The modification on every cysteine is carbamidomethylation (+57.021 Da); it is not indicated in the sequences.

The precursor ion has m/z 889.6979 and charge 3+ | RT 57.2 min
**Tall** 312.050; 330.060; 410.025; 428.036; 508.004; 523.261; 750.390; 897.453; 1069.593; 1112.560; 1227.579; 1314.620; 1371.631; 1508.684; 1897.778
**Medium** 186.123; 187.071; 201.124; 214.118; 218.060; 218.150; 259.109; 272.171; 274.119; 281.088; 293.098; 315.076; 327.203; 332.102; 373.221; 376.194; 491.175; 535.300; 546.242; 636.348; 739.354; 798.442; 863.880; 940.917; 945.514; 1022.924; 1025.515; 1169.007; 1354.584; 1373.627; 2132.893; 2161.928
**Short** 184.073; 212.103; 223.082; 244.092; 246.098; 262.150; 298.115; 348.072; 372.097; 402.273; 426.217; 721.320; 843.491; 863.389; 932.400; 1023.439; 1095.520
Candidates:
1. NGCGFSFGDGCHGSDSQFNLFNSR (99%)
Calculated monoisotopic mass: 2666.0663 Da
Error: +2.1 ppm
Bond coverage: 16 of 23
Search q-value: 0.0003
Residues the ladder does not order: N1-C3, G4-S6, G8-D9, G10-C11, S23-R24
Identified fragments: y12 (1371.631) | y9 (1112.560) | y13 (1508.684) | y7 (897.453) | y4 (523.261) | y6 (750.390) | y11 (1314.620) | y10 (1227.579) | y17 (1897.778) | b3 (332.102) | y5 (636.348) | b3-17 (315.076) | y8 (1025.515) | y12-17 (1354.584) | y18^2+ (1022.924) | int(GC) (218.060) | y3 (376.194) | y9-17 (1095.520) | b4-17 (372.097) | y2 (262.150) | y15^2+ (863.389)

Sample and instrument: Cleavage enzyme: trypsin.